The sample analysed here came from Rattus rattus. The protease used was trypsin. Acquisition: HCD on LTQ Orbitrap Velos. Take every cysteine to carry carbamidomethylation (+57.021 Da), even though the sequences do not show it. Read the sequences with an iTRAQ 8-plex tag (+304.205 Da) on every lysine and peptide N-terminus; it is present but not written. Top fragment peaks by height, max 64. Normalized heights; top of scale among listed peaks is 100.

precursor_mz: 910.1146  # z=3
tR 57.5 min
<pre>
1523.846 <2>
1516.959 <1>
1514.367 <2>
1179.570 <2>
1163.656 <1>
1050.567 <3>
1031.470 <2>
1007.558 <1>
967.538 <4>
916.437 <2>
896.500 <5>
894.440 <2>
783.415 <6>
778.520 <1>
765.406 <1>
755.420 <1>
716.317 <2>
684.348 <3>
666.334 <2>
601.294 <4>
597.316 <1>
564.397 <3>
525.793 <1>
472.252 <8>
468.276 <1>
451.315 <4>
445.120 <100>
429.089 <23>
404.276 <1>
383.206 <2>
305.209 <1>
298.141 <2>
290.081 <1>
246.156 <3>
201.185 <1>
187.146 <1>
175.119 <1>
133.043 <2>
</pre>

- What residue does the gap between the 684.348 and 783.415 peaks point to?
  The step is 99.067; valine (V) has residue mass 99.068 and matches it.

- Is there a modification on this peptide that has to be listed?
  No, none.

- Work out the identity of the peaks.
  175.119: y1 +R, 246.156: y2 +A, 472.252: y4 +PE, 601.294: y5 +E, 716.317: y6 +D, 916.437: y8 +SL, 1031.470: y9 +D, 468.276: b1 +Y, 597.316: b2 +E, 684.348: b3 +S, 783.415: b4 +V, 896.500: b5 +I, 967.538: b6 +A, 666.334: b3-18, 765.406: b4-18, 1050.567: b7-18, 1163.656: b8-18, 755.420: a4, 298.141: internal-PEA, 133.043: Imm-C(cam), 305.209: whole tag

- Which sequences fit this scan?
  YESVIATLCENLDSLDEPEAR
Match confidence: very high

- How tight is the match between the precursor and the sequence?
  The m/z should be 910.1145 in theory, so the error is +0.1 ppm.

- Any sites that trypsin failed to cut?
  No missed cleavages.

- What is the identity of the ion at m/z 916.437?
  The peak at m/z 916.437 is the ion y8, which here means the last 8 residues (SLDEPEAR), charge 1+.